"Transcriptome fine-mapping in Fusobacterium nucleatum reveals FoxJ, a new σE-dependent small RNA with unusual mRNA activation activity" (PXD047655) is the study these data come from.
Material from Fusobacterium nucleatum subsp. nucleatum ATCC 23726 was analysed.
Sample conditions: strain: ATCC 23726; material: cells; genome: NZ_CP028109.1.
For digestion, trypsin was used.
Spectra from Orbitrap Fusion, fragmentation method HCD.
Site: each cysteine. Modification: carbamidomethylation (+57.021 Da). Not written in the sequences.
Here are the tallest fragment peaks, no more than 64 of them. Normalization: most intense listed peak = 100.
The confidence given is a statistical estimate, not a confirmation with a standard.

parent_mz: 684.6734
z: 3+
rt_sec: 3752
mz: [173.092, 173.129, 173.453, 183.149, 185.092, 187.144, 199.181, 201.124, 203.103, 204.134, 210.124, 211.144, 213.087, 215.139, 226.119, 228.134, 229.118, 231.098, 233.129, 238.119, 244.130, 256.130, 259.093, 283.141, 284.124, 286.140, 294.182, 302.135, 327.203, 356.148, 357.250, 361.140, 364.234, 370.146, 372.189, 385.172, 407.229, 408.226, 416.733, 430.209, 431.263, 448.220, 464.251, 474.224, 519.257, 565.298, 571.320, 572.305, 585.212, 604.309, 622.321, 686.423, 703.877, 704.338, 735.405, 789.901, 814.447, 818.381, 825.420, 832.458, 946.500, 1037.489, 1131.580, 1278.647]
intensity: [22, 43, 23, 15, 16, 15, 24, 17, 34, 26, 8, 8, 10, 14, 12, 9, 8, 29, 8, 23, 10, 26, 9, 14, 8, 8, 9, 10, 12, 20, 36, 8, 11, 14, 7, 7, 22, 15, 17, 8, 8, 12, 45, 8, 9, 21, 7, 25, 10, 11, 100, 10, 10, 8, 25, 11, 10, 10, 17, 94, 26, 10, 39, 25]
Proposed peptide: ATTEAGDKFGQNPIGTGPYK
Reliability: secure
Other possibilities: -
Chemical formula: C90H138N24O31; Theoretical neutral mass: 2050.9960 Da; Precursor error: +1.2 ppm; Share of listed intensity explained: 59%; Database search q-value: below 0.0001; Source protein: ABC transporter, substrate-binding protein, family 5 (oppA3, D5RBV3); Protein positions: 176-195; Precursor neutral mass: 2050.998 Da; Stretches of unproven order: A1-T2, T3-E4, G6-D7, G10-Q11, P18-K20
Interpreted peaks: 173.092 [b2], 183.149 [int. PI-CO], 185.092 [int. TT-H2O], 203.103 [int. TT], 211.144 [int. PI], 213.087 [int. TE-H2O], 231.098 [int. TE], 244.130 [int. DK], 256.130 [b3-H2O], 284.124 [int. TEA-H2O], 302.135 [int. TEA], 372.189 [int. AGDK], 385.172 [b4-H2O], 407.229 [y3], 416.733 [y8^2+], 448.220 [int. GDKF], 464.251 [y4], 474.224 [b5], 565.298 [y5], 604.309 [y6-H2O], 622.321 [y6], 703.877 [y13^2+], 735.405 [y7], 789.901 [y15^2+], 814.447 [y8-H2O], 825.420 [y16^2+], 832.458 [y8], 946.500 [y9], 1131.580 [y11], 1278.647 [y12]